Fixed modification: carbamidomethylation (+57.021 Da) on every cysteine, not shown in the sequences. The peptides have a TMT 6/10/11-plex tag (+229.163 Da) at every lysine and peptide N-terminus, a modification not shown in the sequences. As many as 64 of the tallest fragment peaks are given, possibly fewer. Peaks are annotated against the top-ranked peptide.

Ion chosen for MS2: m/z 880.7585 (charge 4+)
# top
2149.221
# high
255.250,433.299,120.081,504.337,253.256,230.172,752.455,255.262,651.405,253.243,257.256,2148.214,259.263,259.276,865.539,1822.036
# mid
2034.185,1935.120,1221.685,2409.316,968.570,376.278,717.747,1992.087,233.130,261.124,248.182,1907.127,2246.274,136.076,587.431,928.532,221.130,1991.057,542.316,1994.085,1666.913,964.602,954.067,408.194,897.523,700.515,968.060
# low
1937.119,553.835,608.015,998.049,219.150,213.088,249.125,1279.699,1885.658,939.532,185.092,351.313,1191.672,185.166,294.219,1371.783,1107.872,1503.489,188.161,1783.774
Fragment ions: 376.278 (y1 +K); 433.299 (y2 +G); 504.337 (y3 +A); 651.405 (y4 +F); 752.455 (y5 +T); 865.539 (y6 +L); 964.602 (y7 +V); 1371.783 (y10 +PYF); 587.431 (b1 +K); 294.219 (b1++); 700.515 (b2 +L); 553.835 (b6++); 1221.685 (b7 +D); 1822.036 (b10 +NKE); 608.015 (b10+++); 1935.120 (b11 +L); 968.060 (b11++); 2034.185 (b12 +V); 2149.221 (b13 +D); 2246.274 (b14 +P); 2409.316 (b15 +Y); 1907.127 (a11); 185.092 (int. DP-CO); 213.088 (int. DP); 221.130 (int. TF-CO); 233.130 (int. PY-CO); 249.125 (int. TF); 261.124 (int. PY); 408.194 (int. PYF); 120.081 (imm F); 136.076 (imm Y); 230.172 (whole tag); 968.570 (b11++ iso1)
Plausible peptides:
  KLFGSDDNKELVDPYFVLTFAGK [high]
Modified residues: only the fixed ones; Calculated monoisotopic mass: 3518.9836 Da; Precursor mass error: +6.0 ppm; Intensity explained: 59%; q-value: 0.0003; Source protein: C2 domain-containing protein (MGAL_10B020793, A0A8B6DMF0); Precursor neutral mass: 3519.005 Da

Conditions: The sample under study is from Mytilus galloprovincialis. Experimental condition: material: oocytes; multiplexed conditions: seawater control, DMSO 1.5 M, ethylene glycol 1.5 M, each cryoprotectant with flash freezing or monitored slow freezing; fraction: 8. The proteins underwent trypsin digestion. The data come from LTQ Orbitrap Elite.